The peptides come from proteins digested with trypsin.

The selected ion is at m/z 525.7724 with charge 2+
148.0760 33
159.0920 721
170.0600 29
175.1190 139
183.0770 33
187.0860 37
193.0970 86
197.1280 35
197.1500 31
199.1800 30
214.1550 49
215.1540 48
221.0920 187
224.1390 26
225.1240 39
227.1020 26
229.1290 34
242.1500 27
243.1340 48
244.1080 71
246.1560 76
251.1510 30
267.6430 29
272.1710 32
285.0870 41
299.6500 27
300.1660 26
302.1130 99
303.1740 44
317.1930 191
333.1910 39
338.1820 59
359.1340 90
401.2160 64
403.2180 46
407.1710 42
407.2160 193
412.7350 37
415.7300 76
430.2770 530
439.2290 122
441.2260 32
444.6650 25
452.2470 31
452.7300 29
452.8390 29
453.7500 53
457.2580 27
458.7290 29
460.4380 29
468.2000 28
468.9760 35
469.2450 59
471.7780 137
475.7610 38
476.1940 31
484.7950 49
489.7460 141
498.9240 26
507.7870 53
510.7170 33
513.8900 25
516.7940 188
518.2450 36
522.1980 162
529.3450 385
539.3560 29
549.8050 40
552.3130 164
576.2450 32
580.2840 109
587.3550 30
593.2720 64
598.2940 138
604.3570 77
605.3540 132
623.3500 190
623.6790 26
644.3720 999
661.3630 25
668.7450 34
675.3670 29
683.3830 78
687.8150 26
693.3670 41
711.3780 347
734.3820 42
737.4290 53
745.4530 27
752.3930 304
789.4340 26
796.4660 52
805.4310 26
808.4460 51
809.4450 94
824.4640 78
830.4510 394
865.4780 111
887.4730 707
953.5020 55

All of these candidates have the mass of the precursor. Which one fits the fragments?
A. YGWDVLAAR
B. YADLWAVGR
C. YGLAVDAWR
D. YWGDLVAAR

A
Matched fragment ions of the b and y series: 12 for A, 2 for B, 5 for C and 8 for D.

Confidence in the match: 99%
Fragment matches: 159.0920 [imm W], 175.1190 [y1], 193.0970 [a2], 221.0920 [b2], 229.1290 [y2-NH3], 244.1080 [GW internal], 246.1560 [y2], 300.1660 [y3-NH3], 302.1130 [WD internal], 317.1930 [y3], 359.1340 [GWD internal], 407.1710 [b3], 407.2160 [y7-NH3(2+)], 415.7300 [y7(2+)], 430.2770 [y4], 522.1980 [b4], 529.3450 [y5], 644.3720 [y6], 830.4510 [y7], 887.4730 [y8]